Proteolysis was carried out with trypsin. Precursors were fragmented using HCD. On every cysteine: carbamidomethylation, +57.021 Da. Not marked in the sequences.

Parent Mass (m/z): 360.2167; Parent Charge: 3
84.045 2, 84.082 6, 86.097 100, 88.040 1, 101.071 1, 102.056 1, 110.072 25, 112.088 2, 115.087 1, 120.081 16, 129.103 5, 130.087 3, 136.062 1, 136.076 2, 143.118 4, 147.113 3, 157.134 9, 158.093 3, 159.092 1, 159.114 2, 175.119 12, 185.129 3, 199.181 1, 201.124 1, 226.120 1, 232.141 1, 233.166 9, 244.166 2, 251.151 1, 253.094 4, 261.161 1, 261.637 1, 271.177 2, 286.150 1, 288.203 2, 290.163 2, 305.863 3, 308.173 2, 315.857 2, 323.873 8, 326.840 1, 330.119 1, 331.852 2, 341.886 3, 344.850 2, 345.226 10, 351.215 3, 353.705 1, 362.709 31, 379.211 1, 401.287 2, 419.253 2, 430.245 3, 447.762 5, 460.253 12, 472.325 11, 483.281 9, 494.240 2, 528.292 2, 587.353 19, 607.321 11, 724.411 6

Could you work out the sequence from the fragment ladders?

The precursor is at m/z 360.2167, its charge is 3+, and its neutral mass is 1077.628 Da.

Take water plus a proton (19.018) as the start and read the y series from the C-terminus:
y1 175.119: +156.101 = R
y2 288.203: +113.084 = L/I
y3 401.287: +113.084 = L/I
y4 472.325: +71.038 = A
y5 587.353: +115.028 = D
y6 724.411: +137.058 = H
From the end of the y ladder to the whole peptide (MH+): 354.22 = a gap (residues unknown)

For the b series, read from the N-terminus and start from a proton (1.007):
b2 185.129: +184.122 = tentatively A + L/I, order unknown
b? 607.321: +422.192 = a gap (residues unknown)

The complement of y 724.411 lies 170.10 from b 185.129: tentatively A + V, or G + L/I, order unknown

Reading, N- to C-terminus: (184.122 Da)(170.10 Da)HDALLR (unresolved stretches are given as masses). L = Leu or Ile.

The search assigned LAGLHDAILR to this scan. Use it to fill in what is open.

184.122 = LA (calculated 184.121)
170.10 = GL (calculated 170.106)
Its calculated mass is 1077.629 Da, and the precursor gives 1077.628.

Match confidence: 99%
What each peak is: 86.097 = imm(L/I), 88.040 = imm(D), 110.072 = imm(H), 112.088 = imm(R-NH3), 157.134 = a2, 158.093 = y1-NH3, 175.119 = y1, 185.129 = b2, 251.151 = int LH, 253.094 = int HD, 271.177 = y2-NH3, 288.203 = y2, 308.173 = int GLH, 353.705 = y6-H2O^2, 362.709 = y6^2, 379.211 = int AGLH, 401.287 = y3, 419.253 = y7^2, 447.762 = y8^2, 472.325 = y4, 483.281 = y9^2, 587.353 = y5, 607.321 = b6, 724.411 = y6